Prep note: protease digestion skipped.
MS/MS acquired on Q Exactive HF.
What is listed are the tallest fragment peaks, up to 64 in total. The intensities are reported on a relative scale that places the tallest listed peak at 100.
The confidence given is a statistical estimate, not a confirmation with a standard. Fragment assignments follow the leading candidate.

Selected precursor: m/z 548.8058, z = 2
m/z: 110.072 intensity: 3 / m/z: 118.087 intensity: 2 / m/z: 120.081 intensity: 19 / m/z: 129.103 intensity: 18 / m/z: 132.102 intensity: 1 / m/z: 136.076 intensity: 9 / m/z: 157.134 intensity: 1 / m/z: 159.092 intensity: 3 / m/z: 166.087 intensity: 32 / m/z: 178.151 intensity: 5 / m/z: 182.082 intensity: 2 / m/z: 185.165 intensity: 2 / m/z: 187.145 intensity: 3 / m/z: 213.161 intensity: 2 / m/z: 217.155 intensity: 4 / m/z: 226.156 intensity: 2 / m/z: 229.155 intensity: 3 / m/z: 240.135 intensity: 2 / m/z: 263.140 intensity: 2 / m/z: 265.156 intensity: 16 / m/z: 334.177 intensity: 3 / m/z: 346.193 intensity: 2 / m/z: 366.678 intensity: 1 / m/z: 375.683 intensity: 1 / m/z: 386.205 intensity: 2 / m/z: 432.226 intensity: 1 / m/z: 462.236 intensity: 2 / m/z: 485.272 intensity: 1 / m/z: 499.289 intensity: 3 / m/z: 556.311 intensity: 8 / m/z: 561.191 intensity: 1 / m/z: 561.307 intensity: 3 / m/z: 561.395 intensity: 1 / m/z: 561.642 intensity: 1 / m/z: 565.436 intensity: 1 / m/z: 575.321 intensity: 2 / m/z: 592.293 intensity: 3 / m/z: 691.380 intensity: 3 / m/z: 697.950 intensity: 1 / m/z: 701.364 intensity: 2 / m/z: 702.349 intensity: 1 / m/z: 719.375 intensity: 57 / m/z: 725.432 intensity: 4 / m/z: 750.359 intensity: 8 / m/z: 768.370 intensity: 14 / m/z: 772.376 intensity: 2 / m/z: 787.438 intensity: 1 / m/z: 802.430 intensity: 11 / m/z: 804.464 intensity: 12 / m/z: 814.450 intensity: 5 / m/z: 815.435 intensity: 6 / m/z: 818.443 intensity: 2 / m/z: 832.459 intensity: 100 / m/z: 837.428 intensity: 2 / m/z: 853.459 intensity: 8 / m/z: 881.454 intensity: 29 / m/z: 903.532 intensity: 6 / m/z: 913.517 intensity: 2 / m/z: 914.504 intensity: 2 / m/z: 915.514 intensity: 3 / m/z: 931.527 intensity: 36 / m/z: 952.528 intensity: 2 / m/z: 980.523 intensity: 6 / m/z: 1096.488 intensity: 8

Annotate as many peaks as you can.
120.081 (imm F); 136.076 (imm Y); 166.087 (y1); 185.165 (internal-IV-CO); 213.161 (internal-IV); 240.135 (b2-H2O); 265.156 (y2); 334.177 (internal-LGY); 386.205 (b3); 462.236 (internal-QLGY); 499.289 (b4); 556.311 (b5); 691.380 (a6); 701.364 (b6-H2O); 702.349 (b6-NH3); 719.375 (b6); 804.464 (a7); 814.450 (b7-H2O); 815.435 (b7-NH3); 832.459 (b7); 903.532 (a8); 913.517 (b8-H2O); 914.504 (b8-NH3); 931.527 (b8)

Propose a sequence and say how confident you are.
KEQLGYIVF (prob. 0.99)

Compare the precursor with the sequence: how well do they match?
Compared with the calculated m/z (548.8055), the error amounts to +0.5 ppm.